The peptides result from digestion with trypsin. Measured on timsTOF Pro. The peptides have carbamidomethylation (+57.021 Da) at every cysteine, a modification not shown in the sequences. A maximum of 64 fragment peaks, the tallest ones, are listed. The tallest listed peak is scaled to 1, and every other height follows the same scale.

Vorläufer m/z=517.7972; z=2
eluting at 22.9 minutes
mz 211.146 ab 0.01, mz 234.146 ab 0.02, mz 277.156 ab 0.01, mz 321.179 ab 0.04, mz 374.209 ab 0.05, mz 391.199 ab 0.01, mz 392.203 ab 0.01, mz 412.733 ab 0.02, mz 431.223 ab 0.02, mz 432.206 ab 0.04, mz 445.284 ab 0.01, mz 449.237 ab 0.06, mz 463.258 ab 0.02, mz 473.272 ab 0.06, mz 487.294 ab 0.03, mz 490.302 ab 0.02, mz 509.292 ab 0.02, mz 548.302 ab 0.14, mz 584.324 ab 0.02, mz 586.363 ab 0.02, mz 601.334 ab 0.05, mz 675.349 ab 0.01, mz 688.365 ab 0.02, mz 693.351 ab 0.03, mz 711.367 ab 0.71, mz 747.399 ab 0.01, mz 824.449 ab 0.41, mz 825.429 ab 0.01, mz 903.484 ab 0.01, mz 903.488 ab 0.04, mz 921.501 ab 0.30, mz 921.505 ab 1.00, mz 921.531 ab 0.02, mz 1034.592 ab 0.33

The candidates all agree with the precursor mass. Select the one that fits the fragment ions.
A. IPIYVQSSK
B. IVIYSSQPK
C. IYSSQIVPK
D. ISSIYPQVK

Candidate A.

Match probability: 99%
Assigned peaks: 921.505: y8, 711.367: y6, 824.449: y7, 1034.592: precursor, 548.302: y5, 449.237: y4, 374.209: int(PIY), 601.334: int(PIYVQ), 432.206: y4-17, 903.488: y8-18, 321.179: y3, 487.294: b4, 693.351: y6-18, 412.733: y7(2+), 431.223: y4-18, 586.363: b5, 234.146: y2, 509.292: precursor-17(2+), 391.199: int(YVQ), 277.156: int(IY), 211.146: b2